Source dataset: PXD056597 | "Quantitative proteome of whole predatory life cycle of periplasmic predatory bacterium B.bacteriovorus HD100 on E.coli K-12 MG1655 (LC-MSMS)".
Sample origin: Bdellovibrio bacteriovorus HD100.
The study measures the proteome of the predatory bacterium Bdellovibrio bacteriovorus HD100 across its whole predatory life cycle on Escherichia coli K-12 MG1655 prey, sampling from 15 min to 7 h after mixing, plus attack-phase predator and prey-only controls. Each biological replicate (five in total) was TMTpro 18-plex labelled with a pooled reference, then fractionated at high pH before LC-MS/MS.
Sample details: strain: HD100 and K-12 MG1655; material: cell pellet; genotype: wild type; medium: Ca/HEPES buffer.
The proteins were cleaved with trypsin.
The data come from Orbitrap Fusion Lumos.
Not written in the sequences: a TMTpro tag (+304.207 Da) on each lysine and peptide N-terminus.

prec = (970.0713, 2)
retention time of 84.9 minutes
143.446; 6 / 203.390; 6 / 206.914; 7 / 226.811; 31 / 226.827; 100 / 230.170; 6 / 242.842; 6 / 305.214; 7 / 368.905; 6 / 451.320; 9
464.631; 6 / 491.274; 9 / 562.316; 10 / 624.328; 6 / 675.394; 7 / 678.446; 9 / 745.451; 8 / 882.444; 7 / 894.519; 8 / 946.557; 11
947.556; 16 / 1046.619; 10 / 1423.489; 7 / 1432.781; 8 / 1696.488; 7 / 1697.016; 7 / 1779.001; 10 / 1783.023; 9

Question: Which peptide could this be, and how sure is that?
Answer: GEALSALVSEGLGK, very strong, 99%

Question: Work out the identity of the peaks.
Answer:
y1 +K 451.320
y4 +GLG 678.446
y6 +SE 894.519
b2 +GE 491.274
b3 +A 562.316
b4 +L 675.394
b7 +SAL 946.557
cleaved tag 305.214

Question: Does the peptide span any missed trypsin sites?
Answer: There are none.

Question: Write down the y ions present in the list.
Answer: y1, y4 and y6.

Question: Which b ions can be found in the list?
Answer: b2, b3, b4 and b7.